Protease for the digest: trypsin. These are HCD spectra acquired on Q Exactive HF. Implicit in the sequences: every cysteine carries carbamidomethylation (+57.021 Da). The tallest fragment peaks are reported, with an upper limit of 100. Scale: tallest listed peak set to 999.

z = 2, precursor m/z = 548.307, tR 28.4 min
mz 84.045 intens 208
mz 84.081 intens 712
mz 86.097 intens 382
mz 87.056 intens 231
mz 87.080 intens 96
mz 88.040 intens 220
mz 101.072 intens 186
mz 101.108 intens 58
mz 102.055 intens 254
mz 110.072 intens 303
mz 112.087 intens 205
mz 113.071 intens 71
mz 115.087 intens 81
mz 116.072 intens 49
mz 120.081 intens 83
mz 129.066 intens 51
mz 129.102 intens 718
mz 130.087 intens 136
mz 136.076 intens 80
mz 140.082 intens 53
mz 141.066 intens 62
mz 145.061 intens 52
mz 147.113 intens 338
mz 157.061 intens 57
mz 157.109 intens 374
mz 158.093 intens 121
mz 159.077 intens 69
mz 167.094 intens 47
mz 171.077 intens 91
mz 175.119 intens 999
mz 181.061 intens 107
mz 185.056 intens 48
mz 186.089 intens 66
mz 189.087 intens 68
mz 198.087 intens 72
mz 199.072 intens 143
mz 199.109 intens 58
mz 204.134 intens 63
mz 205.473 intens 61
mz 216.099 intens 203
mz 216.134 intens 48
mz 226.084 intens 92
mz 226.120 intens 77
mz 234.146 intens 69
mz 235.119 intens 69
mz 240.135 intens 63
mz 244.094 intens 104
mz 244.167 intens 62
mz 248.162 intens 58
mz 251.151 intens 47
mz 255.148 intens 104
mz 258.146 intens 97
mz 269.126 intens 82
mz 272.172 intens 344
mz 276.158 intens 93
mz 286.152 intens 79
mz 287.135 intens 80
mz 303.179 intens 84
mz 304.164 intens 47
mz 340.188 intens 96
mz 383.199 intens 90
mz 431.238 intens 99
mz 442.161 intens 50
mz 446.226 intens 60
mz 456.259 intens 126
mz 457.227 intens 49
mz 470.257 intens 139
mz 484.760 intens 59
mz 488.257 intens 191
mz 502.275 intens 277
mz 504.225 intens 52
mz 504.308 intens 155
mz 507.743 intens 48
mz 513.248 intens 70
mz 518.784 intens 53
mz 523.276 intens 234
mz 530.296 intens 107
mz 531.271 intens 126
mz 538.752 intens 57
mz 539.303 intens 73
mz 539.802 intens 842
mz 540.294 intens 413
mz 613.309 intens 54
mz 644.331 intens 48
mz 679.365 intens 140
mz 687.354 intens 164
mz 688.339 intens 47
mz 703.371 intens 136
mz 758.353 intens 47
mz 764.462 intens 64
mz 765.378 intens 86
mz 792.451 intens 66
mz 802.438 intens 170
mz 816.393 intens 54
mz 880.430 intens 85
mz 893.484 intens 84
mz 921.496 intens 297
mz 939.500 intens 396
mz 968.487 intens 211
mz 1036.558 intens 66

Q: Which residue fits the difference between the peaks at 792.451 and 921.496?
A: The step is 129.045; glutamate (E) has residue mass 129.043 and matches it.

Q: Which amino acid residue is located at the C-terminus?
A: Arginine, symbol R.

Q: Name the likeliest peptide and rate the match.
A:
  RHVSAQLER, 99%

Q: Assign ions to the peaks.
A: immonium E-H2O at 84.045 | immonium L/I at 86.097 | immonium Q at 101.072 | immonium E at 102.055 | immonium H at 110.072 | immonium R-NH3 at 112.087 | y1-H2O at 157.109 | y1-NH3 at 158.093 | y1 at 175.119 | int(VSA-H2O) at 240.135 | int(VSA) at 258.146 | b5²⁺ at 276.158 | y2-H2O at 286.152 | y2-NH3 at 287.135 | y2 at 304.164 | b6²⁺ at 340.188 | y8²⁺ at 470.257 | precursor-H2O²⁺ at 539.303 | precursor-NH3²⁺ at 539.802 | b6 at 679.365 | y6 at 703.371 | b7 at 792.451 | y7 at 802.438 | b8 at 921.496 | y8 at 939.500

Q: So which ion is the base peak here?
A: For m/z 175.119, the assignment is y1: the last residue (R), charge 1+.

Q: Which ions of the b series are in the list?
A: b5, b6, b7 and b8.

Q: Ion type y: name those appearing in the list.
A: y1, y2, y6, y7 and y8.